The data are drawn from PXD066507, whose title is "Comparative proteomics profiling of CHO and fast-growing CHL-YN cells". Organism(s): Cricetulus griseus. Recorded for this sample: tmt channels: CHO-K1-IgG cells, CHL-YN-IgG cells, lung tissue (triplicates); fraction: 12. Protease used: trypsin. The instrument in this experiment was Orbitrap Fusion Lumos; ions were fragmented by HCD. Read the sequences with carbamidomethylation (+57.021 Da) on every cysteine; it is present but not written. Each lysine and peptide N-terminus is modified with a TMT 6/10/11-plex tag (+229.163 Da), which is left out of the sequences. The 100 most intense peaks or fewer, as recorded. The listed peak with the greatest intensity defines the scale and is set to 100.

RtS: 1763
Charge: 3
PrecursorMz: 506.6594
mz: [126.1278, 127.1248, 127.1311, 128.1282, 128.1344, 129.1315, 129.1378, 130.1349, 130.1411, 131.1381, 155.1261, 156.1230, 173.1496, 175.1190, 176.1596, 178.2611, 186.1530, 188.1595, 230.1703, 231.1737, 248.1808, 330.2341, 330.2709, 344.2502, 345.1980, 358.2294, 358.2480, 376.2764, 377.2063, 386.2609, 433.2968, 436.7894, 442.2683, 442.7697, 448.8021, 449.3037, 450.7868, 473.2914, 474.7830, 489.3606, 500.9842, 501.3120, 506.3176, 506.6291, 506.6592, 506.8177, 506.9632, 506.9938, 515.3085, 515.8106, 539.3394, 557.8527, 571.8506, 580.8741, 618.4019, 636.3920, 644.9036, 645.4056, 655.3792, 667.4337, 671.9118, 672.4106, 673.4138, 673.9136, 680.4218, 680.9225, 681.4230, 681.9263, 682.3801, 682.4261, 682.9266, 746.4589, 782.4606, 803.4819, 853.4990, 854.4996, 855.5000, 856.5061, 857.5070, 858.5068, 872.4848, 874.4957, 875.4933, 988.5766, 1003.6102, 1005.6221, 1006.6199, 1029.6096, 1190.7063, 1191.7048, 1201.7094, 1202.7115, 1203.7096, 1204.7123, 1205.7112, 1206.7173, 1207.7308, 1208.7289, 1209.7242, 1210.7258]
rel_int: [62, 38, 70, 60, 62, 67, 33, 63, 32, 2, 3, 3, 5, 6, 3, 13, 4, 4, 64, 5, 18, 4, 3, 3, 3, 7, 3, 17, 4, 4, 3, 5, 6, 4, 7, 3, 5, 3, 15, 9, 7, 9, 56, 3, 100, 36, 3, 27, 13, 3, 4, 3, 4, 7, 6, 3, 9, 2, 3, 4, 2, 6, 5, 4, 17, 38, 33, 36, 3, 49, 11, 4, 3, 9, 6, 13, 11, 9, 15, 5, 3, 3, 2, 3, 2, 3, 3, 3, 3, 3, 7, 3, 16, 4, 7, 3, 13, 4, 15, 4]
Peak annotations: y1 +K 376.2764, y2 +I 489.3606, y3 +E 618.4019, y4 +Q 746.4589, y5 +G 803.4819, y6++ +K 580.8741, b1 +Q 358.2294, b2++ +K 358.2480, b4++ +GQ 450.7868, b5 +E 1029.6096, b5++ 515.3085, b6++ +I 571.8506, a1 330.2341, precursor-NH3+++ 500.9842, precursor+++ 506.6592, cleaved tag 230.1703, reporter ion 126.1278, reporter ion 127.1248, reporter ion 127.1311, reporter ion 128.1282, reporter ion 128.1344, reporter ion 129.1315, reporter ion 129.1378, reporter ion 130.1349, reporter ion 130.1411, reporter ion 131.1381, cleaved tag M+1 231.1737, precursor+++ M+1 506.9938, b5++ M+1 515.8106
Proposed peptide: QKGQEIK (0.99)
Modified residues: only the fixed ones
Chemical formula: C59[13C]12H123N14[15N]3O18
Calculated mass: 1516.9546 Da
Bonds covered: 6 of 6
Observed mass: 1516.956 Da
Order not fixed by the main ion series: none